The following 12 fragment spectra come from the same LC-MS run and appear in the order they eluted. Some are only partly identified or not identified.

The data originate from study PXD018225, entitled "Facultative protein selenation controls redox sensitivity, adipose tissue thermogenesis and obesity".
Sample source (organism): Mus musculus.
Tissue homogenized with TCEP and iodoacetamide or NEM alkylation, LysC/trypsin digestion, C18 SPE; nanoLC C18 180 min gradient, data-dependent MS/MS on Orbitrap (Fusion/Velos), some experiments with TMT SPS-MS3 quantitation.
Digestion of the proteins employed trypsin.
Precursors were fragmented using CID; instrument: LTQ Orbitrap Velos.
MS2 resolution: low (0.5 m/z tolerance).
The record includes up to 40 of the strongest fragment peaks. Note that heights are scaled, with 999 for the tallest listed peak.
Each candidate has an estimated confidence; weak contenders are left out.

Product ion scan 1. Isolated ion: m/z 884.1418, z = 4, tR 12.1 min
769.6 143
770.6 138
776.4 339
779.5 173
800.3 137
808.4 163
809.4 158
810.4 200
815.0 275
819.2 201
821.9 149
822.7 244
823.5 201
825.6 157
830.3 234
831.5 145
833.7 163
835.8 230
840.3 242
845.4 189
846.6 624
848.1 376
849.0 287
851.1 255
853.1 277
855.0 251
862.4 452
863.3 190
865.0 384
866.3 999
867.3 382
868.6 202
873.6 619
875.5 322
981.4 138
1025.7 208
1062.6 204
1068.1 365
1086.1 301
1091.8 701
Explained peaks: none made
Shortlist: no confident match
Measured neutral mass: 3532.538 Da

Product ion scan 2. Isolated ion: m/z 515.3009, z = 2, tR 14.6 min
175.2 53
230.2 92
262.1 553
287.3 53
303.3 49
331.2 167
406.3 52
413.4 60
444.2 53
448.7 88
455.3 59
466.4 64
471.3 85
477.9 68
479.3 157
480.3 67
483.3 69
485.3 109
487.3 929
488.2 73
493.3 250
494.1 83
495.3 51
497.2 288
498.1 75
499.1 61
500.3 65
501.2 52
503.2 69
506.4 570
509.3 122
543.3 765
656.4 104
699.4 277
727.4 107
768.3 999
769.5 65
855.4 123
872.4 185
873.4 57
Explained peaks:
487.3	y4
543.3	b3
506.4	precursor-H2O^2
699.4	y6
331.2	b1
855.4	b6
727.4	b5
656.4	b4
488.2	y4 13C
175.2	y1
Shortlist:
- (tmt)-TPDIAQR 70%
Measured neutral mass: 1028.587 Da

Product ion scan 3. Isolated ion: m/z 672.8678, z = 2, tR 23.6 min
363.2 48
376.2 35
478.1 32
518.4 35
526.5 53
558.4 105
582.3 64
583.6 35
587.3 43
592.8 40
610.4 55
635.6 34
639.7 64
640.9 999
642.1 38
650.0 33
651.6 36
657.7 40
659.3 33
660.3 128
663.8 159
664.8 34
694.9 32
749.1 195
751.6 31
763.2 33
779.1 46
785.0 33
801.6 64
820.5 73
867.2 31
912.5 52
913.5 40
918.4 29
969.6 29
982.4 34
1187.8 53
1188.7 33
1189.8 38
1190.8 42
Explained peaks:
663.8	precursor-H2O^2
558.4	a5
912.5	b9
587.3	y4
Shortlist:
- (ac)-MAMIPATPGGK(tmt) 40%
Measured neutral mass: 1343.721 Da

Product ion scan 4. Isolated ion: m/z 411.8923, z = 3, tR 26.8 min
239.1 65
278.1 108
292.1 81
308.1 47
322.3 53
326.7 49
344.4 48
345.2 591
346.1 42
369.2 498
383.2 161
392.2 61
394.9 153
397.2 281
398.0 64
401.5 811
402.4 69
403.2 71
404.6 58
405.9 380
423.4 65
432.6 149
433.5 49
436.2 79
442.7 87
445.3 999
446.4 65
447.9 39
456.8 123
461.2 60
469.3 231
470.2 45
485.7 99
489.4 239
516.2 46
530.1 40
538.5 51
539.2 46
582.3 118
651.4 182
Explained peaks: none made
Shortlist: not identified
Measured neutral mass: 1232.655 Da

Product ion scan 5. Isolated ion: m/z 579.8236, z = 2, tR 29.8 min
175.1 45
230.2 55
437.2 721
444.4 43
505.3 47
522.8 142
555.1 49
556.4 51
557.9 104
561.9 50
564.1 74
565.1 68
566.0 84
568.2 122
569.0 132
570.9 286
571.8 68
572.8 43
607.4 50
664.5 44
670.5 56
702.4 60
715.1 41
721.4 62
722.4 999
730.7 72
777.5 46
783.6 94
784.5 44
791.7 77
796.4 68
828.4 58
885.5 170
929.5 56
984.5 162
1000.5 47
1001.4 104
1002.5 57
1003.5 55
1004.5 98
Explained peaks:
722.4	b4
437.2	y3
570.9	precursor-H2O^2
885.5	b5
984.5	b6
828.4	y6
607.4	b3
175.1	y1
444.4	b2
Shortlist:
- (tmt)-TIYDYVR 85%
Share of listed intensity explained: 54%
Measured neutral mass: 1157.633 Da

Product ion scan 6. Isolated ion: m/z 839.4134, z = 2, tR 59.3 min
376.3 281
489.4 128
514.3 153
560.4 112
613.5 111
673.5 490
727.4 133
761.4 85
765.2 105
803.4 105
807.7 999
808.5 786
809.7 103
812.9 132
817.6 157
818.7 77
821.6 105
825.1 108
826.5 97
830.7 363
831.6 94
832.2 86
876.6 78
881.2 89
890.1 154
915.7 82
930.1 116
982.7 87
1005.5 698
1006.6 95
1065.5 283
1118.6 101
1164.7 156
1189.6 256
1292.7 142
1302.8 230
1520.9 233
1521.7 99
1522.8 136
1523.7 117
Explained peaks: none made
Shortlist: not identified
Measured neutral mass: 1676.812 Da

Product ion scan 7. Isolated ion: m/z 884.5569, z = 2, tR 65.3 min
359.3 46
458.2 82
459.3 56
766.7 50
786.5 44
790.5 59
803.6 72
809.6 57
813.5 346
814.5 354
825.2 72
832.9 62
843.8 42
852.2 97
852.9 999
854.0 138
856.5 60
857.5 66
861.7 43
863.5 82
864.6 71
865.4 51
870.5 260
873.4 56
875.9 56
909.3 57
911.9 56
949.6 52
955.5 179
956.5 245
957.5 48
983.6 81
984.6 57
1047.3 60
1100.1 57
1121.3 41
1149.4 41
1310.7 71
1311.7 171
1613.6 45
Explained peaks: none made
Shortlist: none found
Measured neutral mass: 1767.099 Da

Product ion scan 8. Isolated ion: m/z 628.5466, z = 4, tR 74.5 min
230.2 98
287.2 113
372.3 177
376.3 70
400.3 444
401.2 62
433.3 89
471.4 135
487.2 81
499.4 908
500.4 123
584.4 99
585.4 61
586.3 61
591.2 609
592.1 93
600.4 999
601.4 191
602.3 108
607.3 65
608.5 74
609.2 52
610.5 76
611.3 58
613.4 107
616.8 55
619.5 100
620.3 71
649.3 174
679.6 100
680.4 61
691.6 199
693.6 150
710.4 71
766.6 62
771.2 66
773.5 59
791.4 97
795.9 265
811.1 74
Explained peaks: none made
Shortlist: none found
Measured neutral mass: 2510.157 Da

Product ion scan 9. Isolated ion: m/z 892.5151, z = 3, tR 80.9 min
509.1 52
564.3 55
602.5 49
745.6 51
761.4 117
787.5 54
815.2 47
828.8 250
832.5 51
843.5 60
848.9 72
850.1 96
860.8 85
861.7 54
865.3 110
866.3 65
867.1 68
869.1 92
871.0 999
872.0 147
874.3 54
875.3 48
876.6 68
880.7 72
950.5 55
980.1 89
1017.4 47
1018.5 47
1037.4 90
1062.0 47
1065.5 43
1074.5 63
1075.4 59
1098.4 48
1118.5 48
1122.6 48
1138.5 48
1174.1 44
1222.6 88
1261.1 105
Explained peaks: none made
Shortlist: unidentified
Measured neutral mass: 2674.523 Da

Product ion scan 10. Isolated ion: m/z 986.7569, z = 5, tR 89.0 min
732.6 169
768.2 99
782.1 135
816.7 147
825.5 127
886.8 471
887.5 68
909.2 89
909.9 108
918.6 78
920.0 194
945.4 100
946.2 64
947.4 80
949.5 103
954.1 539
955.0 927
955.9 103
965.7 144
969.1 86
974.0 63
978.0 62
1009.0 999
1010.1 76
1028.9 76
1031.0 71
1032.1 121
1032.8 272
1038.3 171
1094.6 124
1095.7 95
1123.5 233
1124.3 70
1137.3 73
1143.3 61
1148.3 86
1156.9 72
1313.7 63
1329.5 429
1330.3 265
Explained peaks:
1009.0	y22^3
954.1	b15^2
886.8	y18^3
1329.5	y18^2
1123.5	y5 or y25^3
1038.3	b17^2 or y12^2
732.6	b11^2
782.1	b12^2
825.5	b13^2
1094.6	y24^3
918.6	b14^2
1137.3	b19^2
974.0	y11^2
Shortlist:
- (tmt)-INNAHTIGC(nem)NAVSWAPAVVPGSLIDQPSGQK(tmt)PNYIK(tmt)K(tmt) 90%
Share of listed intensity explained: 49%
Measured neutral mass: 4928.748 Da

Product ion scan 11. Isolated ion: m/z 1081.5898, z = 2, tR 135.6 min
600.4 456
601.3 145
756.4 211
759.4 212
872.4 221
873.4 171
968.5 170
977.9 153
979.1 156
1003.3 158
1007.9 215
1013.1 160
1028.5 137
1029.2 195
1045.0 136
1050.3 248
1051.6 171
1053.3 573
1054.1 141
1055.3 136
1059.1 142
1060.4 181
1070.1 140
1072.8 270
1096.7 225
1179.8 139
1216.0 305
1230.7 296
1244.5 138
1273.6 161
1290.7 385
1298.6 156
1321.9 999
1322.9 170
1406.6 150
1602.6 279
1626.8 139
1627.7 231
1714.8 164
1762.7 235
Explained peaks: none made
Shortlist: unknown
Measured neutral mass: 2161.165 Da

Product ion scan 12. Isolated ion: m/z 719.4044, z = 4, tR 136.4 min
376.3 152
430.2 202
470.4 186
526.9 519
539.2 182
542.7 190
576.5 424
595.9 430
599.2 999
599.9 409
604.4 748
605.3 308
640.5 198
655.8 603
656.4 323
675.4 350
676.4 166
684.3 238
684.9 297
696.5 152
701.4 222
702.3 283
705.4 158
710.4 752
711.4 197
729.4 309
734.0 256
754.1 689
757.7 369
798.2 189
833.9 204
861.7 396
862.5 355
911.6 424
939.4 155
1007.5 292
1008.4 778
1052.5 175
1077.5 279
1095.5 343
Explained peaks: none made
Shortlist: unknown
Measured neutral mass: 2873.588 Da